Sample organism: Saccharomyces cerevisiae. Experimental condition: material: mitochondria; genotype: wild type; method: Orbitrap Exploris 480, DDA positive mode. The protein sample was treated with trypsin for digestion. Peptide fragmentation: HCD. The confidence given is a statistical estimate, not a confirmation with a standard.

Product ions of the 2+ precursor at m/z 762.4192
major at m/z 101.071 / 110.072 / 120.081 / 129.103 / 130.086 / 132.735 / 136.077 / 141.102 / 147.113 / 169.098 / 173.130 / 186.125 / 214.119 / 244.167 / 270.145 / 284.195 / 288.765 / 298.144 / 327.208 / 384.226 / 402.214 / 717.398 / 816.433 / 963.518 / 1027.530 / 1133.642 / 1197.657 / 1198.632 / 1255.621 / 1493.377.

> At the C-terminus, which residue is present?
It is lysine (K).

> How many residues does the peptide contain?
13 residues.

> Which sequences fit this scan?
NVIGIFYTM[+15.9949]PKPK
Probability: 99%

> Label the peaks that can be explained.
120.081 = Imm-F; 129.103 = y1-H2O+; 130.086 = y1-NH3+; 136.077 = Imm-Y; 147.113 = y1+; 186.125 = a2+; 214.119 = b2+; 244.167 = y2+; 327.208 = b3+; 384.226 = b4+; 717.398 = y6+; 1027.530 = y8+; 1133.642 = y10-CH4SO+

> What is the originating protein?
Mitochondrial import inner membrane translocase subunit TIM54 (TIM54, P47045), residues 210 to 222.